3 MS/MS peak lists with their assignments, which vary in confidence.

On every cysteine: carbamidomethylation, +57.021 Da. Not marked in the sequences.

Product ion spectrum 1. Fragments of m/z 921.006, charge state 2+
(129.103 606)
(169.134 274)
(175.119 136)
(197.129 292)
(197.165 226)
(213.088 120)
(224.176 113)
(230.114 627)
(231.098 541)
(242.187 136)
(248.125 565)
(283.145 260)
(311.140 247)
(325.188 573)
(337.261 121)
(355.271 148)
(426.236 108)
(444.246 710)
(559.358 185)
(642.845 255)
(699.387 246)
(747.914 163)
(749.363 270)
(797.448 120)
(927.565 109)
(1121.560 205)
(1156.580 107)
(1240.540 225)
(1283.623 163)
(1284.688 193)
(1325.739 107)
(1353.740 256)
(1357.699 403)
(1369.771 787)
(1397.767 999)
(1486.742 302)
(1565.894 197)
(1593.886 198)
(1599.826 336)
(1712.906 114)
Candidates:
1. KLLEGEEN(+0.98)RITIPVQT | 99%
Mods: deamidation on N8; Calculated monoisotopic mass: 1839.9942 Da; Share of listed intensity explained: 73%
Fragment assignments: 169.134 [internal PV-CO] | 197.129 [internal PV] | 224.176 [b2-H2O+] | 230.114 [y2-H2O+] | 231.098 [y2-NH3+] | 242.187 [b2+] | 248.125 [y2+] | 325.188 [internal PVQ] | 337.261 [b3-H2O+] | 355.271 [b3+] | 426.236 [y4-H2O+] | 444.246 [y4+] | 642.845 [b11++] | 699.387 [b12++] | 747.914 [b13++] | 797.448 [b14++] | 927.565 [y8+] | 1284.688 [b11+] | 1357.699 [y12+] | 1369.771 [a12+] | 1397.767 [b12+] | 1486.742 [y13+] | 1565.894 [a14+] | 1593.886 [b14+] | 1599.826 [y14+] | 1712.906 [y15+]

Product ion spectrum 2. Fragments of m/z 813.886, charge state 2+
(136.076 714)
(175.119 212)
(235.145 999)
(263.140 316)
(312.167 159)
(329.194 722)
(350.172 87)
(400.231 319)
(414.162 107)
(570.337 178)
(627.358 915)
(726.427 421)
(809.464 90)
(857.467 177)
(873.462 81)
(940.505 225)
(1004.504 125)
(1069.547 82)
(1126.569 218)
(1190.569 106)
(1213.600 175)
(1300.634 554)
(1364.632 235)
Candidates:
1. YVSSGEM(+15.99)MVGGLAPGR | 70%
2. YVSSGEMM(+15.99)VGGLAPGR | 25%
The doubt is over which residue is modified.
Fragment assignments, assuming the first: 136.076 [Imm-Y] | 175.119 [y1+] | 235.145 [a2+] | 263.140 [b2+] | 312.167 [y3-NH3+] | 329.194 [y3+] | 350.172 [b3+] | 400.231 [y4+] | 570.337 [y6+] | 627.358 [y7+] | 726.427 [y8+] | 857.467 [y9+] | 940.505 [y10-CH4SO+] | 1004.504 [y10+] | 1069.547 [y11-CH4SO+] | 1126.569 [y12-CH4SO+] | 1190.569 [y12+] | 1213.600 [y13-CH4SO+] | 1300.634 [y14-CH4SO+] | 1364.632 [y14+]

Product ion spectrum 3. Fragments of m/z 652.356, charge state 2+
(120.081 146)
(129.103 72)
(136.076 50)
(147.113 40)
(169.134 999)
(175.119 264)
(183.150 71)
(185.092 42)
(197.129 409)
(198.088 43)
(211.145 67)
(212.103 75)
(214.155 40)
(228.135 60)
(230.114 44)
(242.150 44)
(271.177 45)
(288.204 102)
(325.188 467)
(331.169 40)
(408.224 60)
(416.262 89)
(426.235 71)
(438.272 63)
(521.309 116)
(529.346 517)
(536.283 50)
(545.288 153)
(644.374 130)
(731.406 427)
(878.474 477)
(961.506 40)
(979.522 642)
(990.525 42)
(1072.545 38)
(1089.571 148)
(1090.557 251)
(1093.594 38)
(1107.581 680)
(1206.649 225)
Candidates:
1. PVQTFSN(+0.98)LQIR | 99%
Mods: deamidation on N7; Calculated monoisotopic mass: 1302.6932 Da; Share of listed intensity explained: 90%
Fragment assignments: 120.081 [Imm-F] | 169.134 [a2+] | 175.119 [y1+] | 197.129 [b2+] | 212.103 [internal QT-H2O] | 214.155 [internal LQ-CO] | 228.135 [internal VQ] | 230.114 [internal QT] | 242.150 [internal LQ] | 271.177 [y2-NH3+] | 288.204 [y2+] | 325.188 [b3+] | 408.224 [b4-H2O+] | 416.262 [y3+] | 426.235 [b4+] | 529.346 [y4+] | 545.288 [y9-H2O++] | 644.374 [y5+] | 731.406 [y6+] | 878.474 [y7+] | 961.506 [y8-H2O+] | 979.522 [y8+] | 1089.571 [y9-H2O+] | 1090.557 [y9-NH3+] | 1107.581 [y9+] | 1206.649 [y10+]

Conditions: Sample species: Homo sapiens. A draft map of the human proteome built by deep proteomic profiling of 30 histologically normal human samples: 17 adult tissues, 7 fetal tissues and 6 purified primary blood cell types. Each sample was fractionated at protein level (SDS-PAGE gel) or peptide level (basic reversed-phase), and each fraction was analysed by high-resolution LC-MS/MS on two Orbitrap instruments. Conditions of this sample: clinical group: histologically normal; time: adult; material: spinal cord; extract: SDS-PAGE gel protein fractionation; method: gel fractionation, LTQ Orbitrap Elite; fraction: 15. The fragments were produced by HCD.